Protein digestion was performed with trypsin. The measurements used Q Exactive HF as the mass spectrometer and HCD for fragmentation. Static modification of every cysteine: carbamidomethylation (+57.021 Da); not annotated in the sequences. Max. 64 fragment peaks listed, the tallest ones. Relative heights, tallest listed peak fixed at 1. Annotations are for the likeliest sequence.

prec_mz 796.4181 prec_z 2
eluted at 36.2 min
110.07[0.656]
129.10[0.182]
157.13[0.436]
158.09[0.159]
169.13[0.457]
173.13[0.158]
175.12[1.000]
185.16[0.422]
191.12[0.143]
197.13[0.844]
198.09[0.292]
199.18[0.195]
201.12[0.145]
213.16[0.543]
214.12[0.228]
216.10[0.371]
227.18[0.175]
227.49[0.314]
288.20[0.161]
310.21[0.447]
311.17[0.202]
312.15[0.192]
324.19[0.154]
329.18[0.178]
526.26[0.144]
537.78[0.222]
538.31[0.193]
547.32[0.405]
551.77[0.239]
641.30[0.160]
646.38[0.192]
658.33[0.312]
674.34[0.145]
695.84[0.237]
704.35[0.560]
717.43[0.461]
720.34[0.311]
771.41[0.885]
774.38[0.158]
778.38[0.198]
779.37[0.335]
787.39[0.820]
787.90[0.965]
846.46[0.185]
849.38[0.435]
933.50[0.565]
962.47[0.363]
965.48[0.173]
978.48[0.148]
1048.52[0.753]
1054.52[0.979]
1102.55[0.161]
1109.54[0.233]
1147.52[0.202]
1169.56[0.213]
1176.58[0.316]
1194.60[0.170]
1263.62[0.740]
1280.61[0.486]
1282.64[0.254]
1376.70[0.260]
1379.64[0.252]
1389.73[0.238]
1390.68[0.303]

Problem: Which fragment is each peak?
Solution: 175.12 y1; 526.26 y4; 720.34 y6; 849.38 y7; 962.47 y8; 1109.54 y9; 1280.61 y11; 1379.64 y12; 213.16 b2; 158.09 y1-NH3; 185.16 a2; 787.90 precursor-NH3++; 110.07 immonium H

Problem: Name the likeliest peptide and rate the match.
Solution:
  VLVGNFIEGHTSYR (99%)

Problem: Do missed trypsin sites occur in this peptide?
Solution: Zero.

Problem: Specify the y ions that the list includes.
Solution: y1, y4, y6, y7, y8, y9, y11 and y12.

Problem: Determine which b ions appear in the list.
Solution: b2.